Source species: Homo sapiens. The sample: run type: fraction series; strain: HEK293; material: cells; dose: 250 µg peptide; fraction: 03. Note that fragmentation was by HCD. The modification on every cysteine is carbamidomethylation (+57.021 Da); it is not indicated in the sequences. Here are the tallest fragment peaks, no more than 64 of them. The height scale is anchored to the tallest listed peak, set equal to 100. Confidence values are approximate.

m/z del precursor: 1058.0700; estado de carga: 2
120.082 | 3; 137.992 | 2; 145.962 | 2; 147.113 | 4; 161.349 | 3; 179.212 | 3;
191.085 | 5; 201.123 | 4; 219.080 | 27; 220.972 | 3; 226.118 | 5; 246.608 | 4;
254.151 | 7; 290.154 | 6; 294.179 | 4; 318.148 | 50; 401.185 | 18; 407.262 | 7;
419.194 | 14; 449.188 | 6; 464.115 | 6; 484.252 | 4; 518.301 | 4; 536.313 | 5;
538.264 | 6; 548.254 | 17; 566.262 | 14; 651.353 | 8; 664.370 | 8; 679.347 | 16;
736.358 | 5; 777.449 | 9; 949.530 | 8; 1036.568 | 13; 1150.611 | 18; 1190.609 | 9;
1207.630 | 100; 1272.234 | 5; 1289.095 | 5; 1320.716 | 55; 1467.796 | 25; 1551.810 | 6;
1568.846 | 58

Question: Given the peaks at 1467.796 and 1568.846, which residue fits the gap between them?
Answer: The residue matching the gap of 101.050 is threonine (T), residue mass 101.048.

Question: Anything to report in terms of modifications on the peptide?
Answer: Yes - oxidation on M3.

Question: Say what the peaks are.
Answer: imm(F) at 120.082 | y1 at 147.113 | int. M[+15.9949]A-CO at 191.085 | int. M[+15.9949]A at 219.080 | y2 at 294.179 | y3 at 407.262 | y4-H2O at 518.301 | y4 at 536.313 | y5 at 664.370 | y6 at 777.449 | y8 at 949.530 | y9 at 1036.568 | y10 at 1150.611 | y11-NH3 at 1190.609 | y11 at 1207.630 | y12 at 1320.716 | y13 at 1467.796 | y14-NH3 at 1551.810 | y14 at 1568.846

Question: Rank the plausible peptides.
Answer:
- LKM[+15.9949]ASTFIGNSTAIQELFK (90%)

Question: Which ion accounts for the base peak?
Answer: The peak at m/z 1207.630 is the ion y11, which here means the last 11 residues (GNSTAIQELFK), charge 1+.

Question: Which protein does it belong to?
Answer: Tubulin beta-6 chain (TUBB6, Q9BUF5), residues 361 to 379.

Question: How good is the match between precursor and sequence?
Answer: The computed m/z is 1058.0614; the error is therefore +8.2 ppm.

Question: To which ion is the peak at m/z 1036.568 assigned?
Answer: The peak at m/z 1036.568 is y9: the last 9 residues (STAIQELFK), charge 1+.